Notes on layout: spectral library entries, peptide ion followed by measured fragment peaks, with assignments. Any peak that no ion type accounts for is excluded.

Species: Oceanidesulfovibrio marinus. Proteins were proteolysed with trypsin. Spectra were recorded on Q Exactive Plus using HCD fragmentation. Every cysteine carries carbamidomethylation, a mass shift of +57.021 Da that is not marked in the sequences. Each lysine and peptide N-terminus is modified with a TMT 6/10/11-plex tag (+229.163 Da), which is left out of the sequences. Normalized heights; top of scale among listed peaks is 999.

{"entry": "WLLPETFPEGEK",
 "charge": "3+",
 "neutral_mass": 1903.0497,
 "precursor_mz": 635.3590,
 "mz_values": [120.081, 199.107, 227.102, 230.170, 284.124, 310.139, 328.149, 376.275, 385.715, 394.720, 416.249, 468.255, 505.318, 529.333, 562.339, 614.424, 642.417, 673.370, 691.382, 788.434, 868.513, 941.564, 951.550, 969.560, 1088.634, 1098.613, 1116.629],
 "intensity_values": [999, 292, 374, 191, 74, 347, 77, 324, 79, 837, 114, 65, 86, 287, 589, 36, 931, 42, 298, 723, 158, 30, 198, 195, 35, 45, 59],
 "ion": ["Imm-F", "int PE-CO", "int PE", "whole tag", "int PEG", "int PET-H2O", "int PET", "y1", "y5-H2O^2", "y5^2", "b1", "y6^2", "y2", "b2", "y3", "a3", "b3", "y4-H2O", "y4", "y5", "b5", "a6", "b6-H2O", "b6", "a7", "b7-H2O", "b7"]}
How sure: 99%

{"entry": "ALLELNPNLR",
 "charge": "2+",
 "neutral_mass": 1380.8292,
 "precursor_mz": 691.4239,
 "mz_values": [158.092, 175.119, 230.170, 273.212, 301.207, 414.291, 482.272, 499.298, 527.375, 613.338, 656.418, 682.912, 726.426, 769.502, 855.465, 883.545, 968.550, 1081.636],
 "intensity_values": [93, 543, 999, 175, 462, 371, 179, 155, 151, 91, 308, 110, 200, 209, 137, 354, 163, 189],
 "ion": ["y1-NH3", "y1", "whole tag", "a1", "b1", "b2", "y4-NH3", "y4", "b3", "y5", "b4", "precursor-NH3^2", "y6", "b5", "y7", "b6", "y8", "y9"]}
How sure: 99%

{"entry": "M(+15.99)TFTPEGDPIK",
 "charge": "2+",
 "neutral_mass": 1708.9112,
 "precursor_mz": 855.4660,
 "mz_values": [230.170, 376.275, 377.205, 561.321, 586.412, 625.322, 662.372, 726.367, 823.432, 823.459, 984.552, 1060.515, 1124.514],
 "intensity_values": [406, 259, 128, 49, 999, 60, 126, 122, 811, 893, 138, 280, 145],
 "ion": ["whole tag", "y1", "b1", "b3-CH4SO", "y3", "b3", "b4-CH4SO", "b4", "b5", "precursor-CH4SO^2", "y7", "b8-CH4SO", "b8"]}
How sure: 99%